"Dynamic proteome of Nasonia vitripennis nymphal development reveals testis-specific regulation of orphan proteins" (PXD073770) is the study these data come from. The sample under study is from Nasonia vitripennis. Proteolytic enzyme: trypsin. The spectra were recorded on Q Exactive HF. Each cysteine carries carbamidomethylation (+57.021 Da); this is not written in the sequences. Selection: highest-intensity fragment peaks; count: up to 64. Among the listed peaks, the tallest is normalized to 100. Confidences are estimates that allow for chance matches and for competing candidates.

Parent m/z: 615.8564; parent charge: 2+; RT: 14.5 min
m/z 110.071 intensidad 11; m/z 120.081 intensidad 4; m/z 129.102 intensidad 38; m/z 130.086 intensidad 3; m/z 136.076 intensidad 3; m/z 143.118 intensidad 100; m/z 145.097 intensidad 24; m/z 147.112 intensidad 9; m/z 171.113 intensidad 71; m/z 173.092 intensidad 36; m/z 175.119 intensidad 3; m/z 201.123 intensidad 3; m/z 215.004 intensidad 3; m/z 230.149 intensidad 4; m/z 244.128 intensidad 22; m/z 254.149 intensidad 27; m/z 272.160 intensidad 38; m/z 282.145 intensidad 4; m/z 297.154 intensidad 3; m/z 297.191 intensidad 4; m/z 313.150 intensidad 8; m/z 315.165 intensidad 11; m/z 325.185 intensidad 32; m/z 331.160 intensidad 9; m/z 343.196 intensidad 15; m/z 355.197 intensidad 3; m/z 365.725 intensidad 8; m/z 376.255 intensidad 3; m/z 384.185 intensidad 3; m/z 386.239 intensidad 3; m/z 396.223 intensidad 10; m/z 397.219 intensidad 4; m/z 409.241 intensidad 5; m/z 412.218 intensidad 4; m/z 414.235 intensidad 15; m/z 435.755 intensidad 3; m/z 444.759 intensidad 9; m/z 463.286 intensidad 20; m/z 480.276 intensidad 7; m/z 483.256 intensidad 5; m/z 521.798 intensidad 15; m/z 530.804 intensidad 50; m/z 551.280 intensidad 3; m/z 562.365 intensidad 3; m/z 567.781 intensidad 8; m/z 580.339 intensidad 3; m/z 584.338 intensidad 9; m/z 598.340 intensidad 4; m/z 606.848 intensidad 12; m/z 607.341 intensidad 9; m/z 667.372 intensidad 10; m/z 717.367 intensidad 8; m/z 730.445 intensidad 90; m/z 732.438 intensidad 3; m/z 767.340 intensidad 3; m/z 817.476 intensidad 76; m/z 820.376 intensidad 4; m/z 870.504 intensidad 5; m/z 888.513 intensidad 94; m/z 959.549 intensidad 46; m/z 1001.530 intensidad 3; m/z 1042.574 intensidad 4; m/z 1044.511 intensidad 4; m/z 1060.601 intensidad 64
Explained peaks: 143.118 -> a2; 888.513 -> y9; 730.445 -> y7; 817.476 -> y8; 171.113 -> b2; 1060.601 -> y11; 530.804 -> y11^2; 959.549 -> y10; 129.102 -> y1-H2O; 272.160 -> b3; 173.092 -> internal TA; 325.185 -> b4-H2O; 254.149 -> b3-H2O; 145.097 -> internal TA-CO; 244.128 -> internal TAA; 463.286 -> y4; 414.235 -> b5; 521.798 -> y11-H2O^2; 343.196 -> b4; 606.848 -> precursor-H2O^2; 396.223 -> b5-H2O; 584.338 -> internal PAVSTK; 607.341 -> precursor-NH3^2; 331.160 -> internal TAAS; 147.112 -> y1; 444.759 -> y9^2; 365.725 -> y7^2; 480.276 -> y10^2; 870.504 -> y9-H2O; 483.256 -> b6-H2O; 409.241 -> y8^2; 230.149 -> internal TK; 1042.574 -> y11-H2O; 562.365 -> y5; 355.197 -> internal SPAV; 386.239 -> a5; 130.086 -> y1-NH3; 376.255 -> y3; 580.339 -> y12^2; 201.123 -> internal VT; 435.755 -> y9-H2O^2
Top hit: AVTAASPAVSTKK (prob. 99%)
Elemental formula: C53H95N15O18; Calculated monoisotopic mass: 1229.6980 Da; Precursor mass error: +0.2 ppm; Observed mass: 1229.698 Da; Residues the ladder does not order: P7-A8, T11-K12